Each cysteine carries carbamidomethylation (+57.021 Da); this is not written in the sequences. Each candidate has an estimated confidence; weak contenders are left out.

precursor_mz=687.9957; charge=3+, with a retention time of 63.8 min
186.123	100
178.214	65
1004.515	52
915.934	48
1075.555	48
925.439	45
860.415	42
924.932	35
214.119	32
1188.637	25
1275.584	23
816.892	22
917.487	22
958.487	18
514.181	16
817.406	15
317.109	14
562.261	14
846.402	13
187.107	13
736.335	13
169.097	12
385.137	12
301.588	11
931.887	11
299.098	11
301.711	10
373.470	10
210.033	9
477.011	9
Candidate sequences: {"NVESGEEELASK(+114.04)LDHYK": 0.99}
Formula: C87H136N24O34
Calculated monoisotopic mass: 2060.9651 Da
Error: +0.1 ppm
Matched intensity: 63%
Bonds covered: 8 of 16
Protein's organism: Homo sapiens
Neutral mass: 2060.965 Da
Order not fixed by the main ion series: N1-V2, G5-E8, K12-L13, D14-K17
Peaks accounted for:
| m/z | ion |
|---|---|
| 562.261 | y4 |
| 917.487 | y6 |
| 1004.515 | y7 |
| 1075.555 | y8 |
| 1188.637 | y9 |
| 816.892 | y13(2+) |
| 860.415 | y14(2+) |
| 924.932 | y15(2+) |
| 214.119 | b2 |
| 915.934 | y15-18(2+) |
| 186.123 | a2 |
| 925.439 | y15(2+) iso1 |

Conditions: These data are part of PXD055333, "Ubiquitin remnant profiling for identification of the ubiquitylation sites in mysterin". The sample was sourced from Homo sapiens. Experimental condition: strain: HEK293T; material: cells; genotype: mysterin RING finger and RZ finger mutant (H4014N/H4509A) overexpression; extract: K-ε-GG ubiquitin remnant peptide enrichment. Proteins were digested with trypsin. Instrument: Orbitrap Fusion Lumos (fragmentation by HCD).